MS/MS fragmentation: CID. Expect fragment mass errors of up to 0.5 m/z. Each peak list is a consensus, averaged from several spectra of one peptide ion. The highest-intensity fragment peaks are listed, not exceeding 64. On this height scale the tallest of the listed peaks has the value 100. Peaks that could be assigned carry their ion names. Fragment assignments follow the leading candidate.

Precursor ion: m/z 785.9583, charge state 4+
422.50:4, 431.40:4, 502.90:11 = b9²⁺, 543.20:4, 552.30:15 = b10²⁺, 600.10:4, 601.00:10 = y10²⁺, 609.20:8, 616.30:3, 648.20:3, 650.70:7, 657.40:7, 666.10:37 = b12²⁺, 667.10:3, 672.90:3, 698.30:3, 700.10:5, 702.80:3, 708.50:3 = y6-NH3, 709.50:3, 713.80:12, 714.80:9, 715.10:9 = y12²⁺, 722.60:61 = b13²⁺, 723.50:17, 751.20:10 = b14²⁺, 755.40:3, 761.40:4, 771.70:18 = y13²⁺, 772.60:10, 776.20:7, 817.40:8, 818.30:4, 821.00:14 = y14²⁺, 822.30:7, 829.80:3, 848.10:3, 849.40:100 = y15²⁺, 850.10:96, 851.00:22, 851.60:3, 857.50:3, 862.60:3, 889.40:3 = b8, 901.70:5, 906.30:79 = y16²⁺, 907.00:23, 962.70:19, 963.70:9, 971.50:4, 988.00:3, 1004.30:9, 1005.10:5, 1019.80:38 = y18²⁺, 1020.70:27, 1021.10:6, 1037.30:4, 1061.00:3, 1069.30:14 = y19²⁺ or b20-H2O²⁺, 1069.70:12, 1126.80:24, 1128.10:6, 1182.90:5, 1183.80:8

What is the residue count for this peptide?
The peptide is 28 residues long.

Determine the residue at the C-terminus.
K, that is, lysine.

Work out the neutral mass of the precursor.
Applying (m/z − 1.00728) × 4 yields 3139.804 Da.

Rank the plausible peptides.
KKDFASVLDVNLLGVIEVTLNM(ox)LPLVRK
Probability: 0.99

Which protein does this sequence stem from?
Retinol dehydrogenase 7 (Rdh7, P55006), residues 127 to 154.

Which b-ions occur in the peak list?
b8, b9, b10, b12, b13 and b14.

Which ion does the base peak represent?
That's y15²⁺ at m/z 849.40, in other words the last 15 residues (GVIEVTLNMLPLVRK), charge 2+.